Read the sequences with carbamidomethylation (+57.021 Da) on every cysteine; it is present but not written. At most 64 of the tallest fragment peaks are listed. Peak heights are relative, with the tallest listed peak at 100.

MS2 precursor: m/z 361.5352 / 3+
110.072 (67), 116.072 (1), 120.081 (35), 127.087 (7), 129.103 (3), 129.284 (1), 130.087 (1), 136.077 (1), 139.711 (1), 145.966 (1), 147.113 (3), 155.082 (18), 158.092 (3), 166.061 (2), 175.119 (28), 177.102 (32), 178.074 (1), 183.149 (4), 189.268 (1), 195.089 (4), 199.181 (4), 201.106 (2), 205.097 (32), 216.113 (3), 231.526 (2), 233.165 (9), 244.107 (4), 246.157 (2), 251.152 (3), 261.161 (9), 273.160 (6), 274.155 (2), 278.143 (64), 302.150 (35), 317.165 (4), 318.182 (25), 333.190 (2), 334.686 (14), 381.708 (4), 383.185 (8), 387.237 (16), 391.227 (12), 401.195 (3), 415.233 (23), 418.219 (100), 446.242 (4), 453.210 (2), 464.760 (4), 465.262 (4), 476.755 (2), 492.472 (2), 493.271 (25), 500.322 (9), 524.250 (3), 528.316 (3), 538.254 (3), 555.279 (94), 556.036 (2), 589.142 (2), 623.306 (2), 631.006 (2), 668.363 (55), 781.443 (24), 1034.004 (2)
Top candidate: PGFLLHGWR
Reliability: confident, 99%
PTMs: none
Monoisotopic mass: 1081.5821 Da
Share of listed intensity explained: 91%
Species: Homo sapiens
Residues the ladder does not order: G7-W8
Interpreted peaks:
y1	175.119
y3	418.219
y4	555.279
y4^2+	278.143
y5	668.363
y5^2+	334.686
y6	781.443
y6^2+	391.227
y7^2+	464.760
y8^2+	493.271
b2	155.082
b3	302.150
b4	415.233
b5	528.316
b6^2+	333.190
y1-NH3	158.092
y3-NH3	401.195
y4-NH3	538.254
a2	127.087
a3	274.155
a4	387.237
a5	500.322
int. GF-CO	177.102
int. HG	195.089
int. GF	205.097
int. GW-CO	216.113
int. FL-CO	233.165
int. GW	244.107
int. LH	251.152
int. FL	261.161
int. GFL	318.182
immonium H	110.072
immonium F	120.081
y7^2+ isotope	465.262

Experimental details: The sample analysed here came from Homo sapiens. Precursor fragmentation: HCD.